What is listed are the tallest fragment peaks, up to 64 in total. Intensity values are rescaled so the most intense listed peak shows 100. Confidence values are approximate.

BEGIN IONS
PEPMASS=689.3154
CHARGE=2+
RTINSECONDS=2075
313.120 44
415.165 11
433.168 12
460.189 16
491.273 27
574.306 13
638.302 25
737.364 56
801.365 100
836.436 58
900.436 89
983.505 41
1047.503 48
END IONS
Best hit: DNTFVYM[Oxidation]C[Propionamide]GLK (prob. 0.70) / something else (prob. 0.30)
Precursor neutral mass: 1376.616 Da
Labelled peaks: y5 at 638.302; y6 at 801.365; y7 at 900.436; y8 at 1047.503; y5-CH4SO at 574.306; y6-CH4SO at 737.364; y7-CH4SO at 836.436; y8-CH4SO at 983.505; b4-H2O at 460.189

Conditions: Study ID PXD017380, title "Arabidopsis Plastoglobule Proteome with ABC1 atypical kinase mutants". The sample originates from Arabidopsis thaliana. Experimental condition: strain: Col-0; time: 2.5 weeks growth; medium: soil, 16 hour photoperiod. For digestion, trypsin was used. Data acquired on Q Exactive.